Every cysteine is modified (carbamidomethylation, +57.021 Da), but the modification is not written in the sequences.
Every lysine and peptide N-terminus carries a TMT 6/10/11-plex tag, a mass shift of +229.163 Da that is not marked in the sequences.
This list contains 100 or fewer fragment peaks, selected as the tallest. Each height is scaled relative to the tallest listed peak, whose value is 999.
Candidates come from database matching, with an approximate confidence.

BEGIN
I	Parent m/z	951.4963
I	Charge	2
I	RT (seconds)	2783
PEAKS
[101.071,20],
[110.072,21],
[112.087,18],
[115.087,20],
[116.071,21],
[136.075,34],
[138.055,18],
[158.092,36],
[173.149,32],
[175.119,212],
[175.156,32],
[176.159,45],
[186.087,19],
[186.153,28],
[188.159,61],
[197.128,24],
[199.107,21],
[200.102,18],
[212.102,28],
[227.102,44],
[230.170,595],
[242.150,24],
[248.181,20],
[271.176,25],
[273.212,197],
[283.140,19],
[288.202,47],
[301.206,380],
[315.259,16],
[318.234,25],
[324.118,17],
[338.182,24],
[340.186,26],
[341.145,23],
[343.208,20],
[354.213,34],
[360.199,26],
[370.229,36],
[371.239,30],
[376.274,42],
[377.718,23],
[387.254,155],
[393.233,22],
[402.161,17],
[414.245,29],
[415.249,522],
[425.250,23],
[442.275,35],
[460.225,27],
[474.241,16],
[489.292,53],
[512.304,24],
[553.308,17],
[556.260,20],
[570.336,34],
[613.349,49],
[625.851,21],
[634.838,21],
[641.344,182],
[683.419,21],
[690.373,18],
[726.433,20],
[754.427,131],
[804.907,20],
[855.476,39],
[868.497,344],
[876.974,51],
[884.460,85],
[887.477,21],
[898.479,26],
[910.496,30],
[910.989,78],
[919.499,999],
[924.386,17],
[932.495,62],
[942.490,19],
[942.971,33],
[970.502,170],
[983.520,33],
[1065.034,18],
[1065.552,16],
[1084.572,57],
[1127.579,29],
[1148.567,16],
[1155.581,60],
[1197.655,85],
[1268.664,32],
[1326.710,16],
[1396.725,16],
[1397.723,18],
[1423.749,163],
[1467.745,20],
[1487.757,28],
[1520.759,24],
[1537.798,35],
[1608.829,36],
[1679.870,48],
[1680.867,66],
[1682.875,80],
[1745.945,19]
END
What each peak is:
- 175.119: y1
- 288.202: y2
- 932.495: y8
- 1148.567: y10
- 1487.757: y13
- 301.206: b1
- 415.249: b2
- 512.304: b3
- 641.344: b4
- 754.427: b5
- 855.476: b6
- 970.502: b7
- 1155.581: b9
- 1268.664: b10
- 1396.725: b11
- 158.092: y1-NH3
- 271.176: y2-NH3
- 371.239: y3-CH4SO
- 442.275: y4-CH4SO
- 570.336: y5-CH4SO
- 683.419: y6-CH4SO
- 868.497: y8-CH4SO
- 983.520: y9-CH4SO
- 1084.572: y10-CH4SO
- 1197.655: y11-CH4SO
- 1423.749: y13-CH4SO
- 1537.798: y14-CH4SO
- 273.212: a1
- 387.254: a2
- 613.349: a4
- 726.433: a5
- 919.499: precursor-CH4SO^2
- 942.490: precursor-H2O^2
- 340.186: internal-PEL
- 341.145: internal-NPE
- 402.161: internal-TDGQ
- 556.260: internal-PELTD
- 101.071: Imm-Q
- 112.087: Imm-R-NH3
- 230.170: cleaved tag
- 1397.723: b11 13C
Candidates, best first:
1) ANPELTDGQIQAM(ox)LR - 0.99
Elemental formula: C77[13C]4H137N22[15N]O27S
Mass error: -5.2 ppm
Matched intensity: 74%
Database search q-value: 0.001
Source protein: Acetyl-CoA carboxylase 1 (Acaca, Q5SWU9)
Residues: 2234-2248
Protein's organism: Mus musculus
Residues whose order the peaks leave open: G8-Q9, A12-M13

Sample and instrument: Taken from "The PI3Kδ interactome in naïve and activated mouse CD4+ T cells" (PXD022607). Sample: Mus musculus. The sample: material: CD4+ T cell blasts; extract: streptavidin affinity purification; mixed: p110δ-AviTag vs control pull-down, unstimulated vs TCR-stimulated. The protease used was trypsin. Which instrument and fragmentation? Q Exactive Plus and HCD.